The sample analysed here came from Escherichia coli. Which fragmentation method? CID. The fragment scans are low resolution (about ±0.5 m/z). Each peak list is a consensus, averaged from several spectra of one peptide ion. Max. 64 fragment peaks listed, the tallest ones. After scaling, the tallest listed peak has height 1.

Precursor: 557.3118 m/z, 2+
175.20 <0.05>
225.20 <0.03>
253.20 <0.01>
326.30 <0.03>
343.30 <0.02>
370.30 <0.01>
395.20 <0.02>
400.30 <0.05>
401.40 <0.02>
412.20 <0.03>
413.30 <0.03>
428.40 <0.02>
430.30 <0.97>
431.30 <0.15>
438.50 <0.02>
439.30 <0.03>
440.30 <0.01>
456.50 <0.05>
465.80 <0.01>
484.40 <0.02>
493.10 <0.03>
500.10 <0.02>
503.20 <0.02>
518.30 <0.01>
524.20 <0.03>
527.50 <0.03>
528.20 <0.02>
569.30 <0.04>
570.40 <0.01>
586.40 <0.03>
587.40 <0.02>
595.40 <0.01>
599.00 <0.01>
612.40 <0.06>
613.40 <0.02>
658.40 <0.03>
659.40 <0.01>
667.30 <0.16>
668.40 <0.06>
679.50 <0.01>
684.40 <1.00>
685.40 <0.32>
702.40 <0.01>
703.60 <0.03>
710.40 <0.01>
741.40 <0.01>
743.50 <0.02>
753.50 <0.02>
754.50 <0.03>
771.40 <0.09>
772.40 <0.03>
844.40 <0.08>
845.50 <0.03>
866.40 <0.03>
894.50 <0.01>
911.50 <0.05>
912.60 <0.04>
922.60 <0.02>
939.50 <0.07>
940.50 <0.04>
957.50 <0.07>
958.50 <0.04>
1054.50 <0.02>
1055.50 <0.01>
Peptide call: RLWIDSPAR (confidence 99%)
Modified residues: none | Elemental formula: C50H80N16O13 | Calculated monoisotopic mass: 1112.6091 Da | Protein match: Glutathione S-transferase GstB (gstB, P0ACA7) | Protein positions: 83-91 | Protein's organism: Escherichia coli
Ions assigned:
* 175.20 = y1
* 343.30 = y3
* 430.30 = y4
* 658.40 = y6
* 844.40 = y7
* 957.50 = y8
* 569.30 = b4
* 684.40 = b5
* 771.40 = b6
* 412.20 = y4-18
* 439.30 = b3-17
* 667.30 = b5-17
* 753.50 = b6-18
* 754.50 = b6-17
* 911.50 = a8
* 431.30 = y4 13C
* 570.40 = b4 13C
* 659.40 = y6 13C
* 668.40 = b5-17 13C
* 685.40 = b5 13C
* 772.40 = b6 13C
* 845.50 = y7 13C
* 958.50 = y8 13C